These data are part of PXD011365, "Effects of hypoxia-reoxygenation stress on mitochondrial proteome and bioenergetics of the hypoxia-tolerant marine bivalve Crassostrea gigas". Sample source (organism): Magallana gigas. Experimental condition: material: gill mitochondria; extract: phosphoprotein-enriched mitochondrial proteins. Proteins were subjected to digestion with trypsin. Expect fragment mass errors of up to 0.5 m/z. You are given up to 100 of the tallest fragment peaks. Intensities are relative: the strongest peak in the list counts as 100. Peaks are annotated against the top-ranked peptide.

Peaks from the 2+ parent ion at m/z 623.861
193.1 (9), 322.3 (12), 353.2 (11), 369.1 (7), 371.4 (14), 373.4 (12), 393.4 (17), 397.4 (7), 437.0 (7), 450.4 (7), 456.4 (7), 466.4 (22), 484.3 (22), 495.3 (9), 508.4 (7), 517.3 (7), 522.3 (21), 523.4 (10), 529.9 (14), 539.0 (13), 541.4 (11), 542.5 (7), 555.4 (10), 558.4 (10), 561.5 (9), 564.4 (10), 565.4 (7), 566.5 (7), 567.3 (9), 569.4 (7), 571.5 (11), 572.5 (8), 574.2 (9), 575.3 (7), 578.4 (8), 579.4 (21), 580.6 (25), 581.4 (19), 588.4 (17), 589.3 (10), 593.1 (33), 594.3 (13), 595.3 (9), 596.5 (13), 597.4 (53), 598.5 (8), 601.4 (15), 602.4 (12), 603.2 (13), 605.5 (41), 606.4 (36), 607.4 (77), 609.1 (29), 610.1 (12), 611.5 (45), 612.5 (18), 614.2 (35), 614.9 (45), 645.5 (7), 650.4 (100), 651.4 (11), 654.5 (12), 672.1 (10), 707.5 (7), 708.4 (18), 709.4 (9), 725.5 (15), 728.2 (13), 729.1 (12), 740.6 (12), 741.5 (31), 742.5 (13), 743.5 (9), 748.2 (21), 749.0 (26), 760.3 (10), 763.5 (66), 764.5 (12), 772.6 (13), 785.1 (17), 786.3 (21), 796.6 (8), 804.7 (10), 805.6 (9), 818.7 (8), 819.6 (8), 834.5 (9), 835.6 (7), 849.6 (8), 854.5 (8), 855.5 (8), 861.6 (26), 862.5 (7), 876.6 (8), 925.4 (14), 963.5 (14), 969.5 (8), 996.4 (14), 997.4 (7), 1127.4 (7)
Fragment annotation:
322.3 → y(2) +FR
522.3 → y(4) +EA
593.1 → y(5) +A
650.4 → y(6) +G
763.5 → y(7) +I
876.6 → y(8) +L
963.5 → y(9) +S
539.0 → y(10) 2+ +L
371.4 → b(4)
484.3 → b(5) +L
597.4 → b(6) +I
654.5 → b(7) +G
725.5 → b(8) +A
854.5 → b(9) +E
353.2 → b(4)-H2O
466.4 → b(5)-H2O
579.4 → b(6)-H2O
707.5 → b(8)-H2O
456.4 → a(5)
569.4 → a(6)
614.9 → precursor-H2O 2+
594.3 → y(5) isotope
598.5 → b(6) isotope
651.4 → y(6) isotope
764.5 → y(7) isotope
Best match: GLLSLIGAEAFR
Est. probability: 0.99
Modifications: none
Theoretical neutral mass: 1245.7081 Da
Share of listed intensity explained: 34%
Cleavages seen: 9 of 11
Observed mass: 1245.707 Da